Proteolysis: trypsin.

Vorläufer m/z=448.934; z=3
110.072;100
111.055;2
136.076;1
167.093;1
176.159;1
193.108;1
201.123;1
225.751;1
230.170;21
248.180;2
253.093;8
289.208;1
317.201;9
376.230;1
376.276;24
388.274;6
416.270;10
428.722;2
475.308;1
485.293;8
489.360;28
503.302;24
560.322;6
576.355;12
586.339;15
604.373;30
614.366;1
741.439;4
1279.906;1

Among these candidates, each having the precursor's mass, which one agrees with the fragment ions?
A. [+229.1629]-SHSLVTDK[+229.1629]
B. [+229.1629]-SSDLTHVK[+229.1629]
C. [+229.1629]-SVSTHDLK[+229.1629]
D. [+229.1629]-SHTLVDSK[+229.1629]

Candidate C. In terms of matched b and y ions, the counts are 2 for A, 2 for B, 7 for C and 2 for D.

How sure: confident
Fragment ions:
* 376.276 = y1
* 489.360 = y2
* 741.439 = y4
* 317.201 = b1
* 416.270 = b2
* 503.302 = b3
* 428.722 = b6^2
* 485.293 = b3-H2O
* 586.339 = b4-H2O
* 289.208 = a1
* 388.274 = a2
* 475.308 = a3
* 253.093 = int HD
* 110.072 = imm(H)
* 230.170 = cleaved tag